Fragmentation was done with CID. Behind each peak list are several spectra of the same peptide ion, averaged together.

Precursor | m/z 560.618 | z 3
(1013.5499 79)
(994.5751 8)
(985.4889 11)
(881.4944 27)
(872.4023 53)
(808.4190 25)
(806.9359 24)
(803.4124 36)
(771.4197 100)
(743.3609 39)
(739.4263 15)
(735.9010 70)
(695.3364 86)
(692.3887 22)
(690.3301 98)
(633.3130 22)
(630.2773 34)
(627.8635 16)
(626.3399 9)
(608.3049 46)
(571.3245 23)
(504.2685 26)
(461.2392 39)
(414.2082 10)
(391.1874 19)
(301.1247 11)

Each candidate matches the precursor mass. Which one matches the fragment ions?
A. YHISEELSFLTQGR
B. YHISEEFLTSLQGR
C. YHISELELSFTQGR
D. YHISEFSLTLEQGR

C
Counting the matched b and y ions gives 6 for A, 3 for B, 10 for C and 3 for D.

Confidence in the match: high, 99%
Assigned peaks: [(461.2392, "y4"), (608.3049, "y5"), (695.3364, "y6"), (808.4190, "y7"), (301.1247, "b2"), (414.2082, "b3"), (630.2773, "b5"), (743.3609, "b6"), (872.4023, "b7"), (985.4889, "b8")]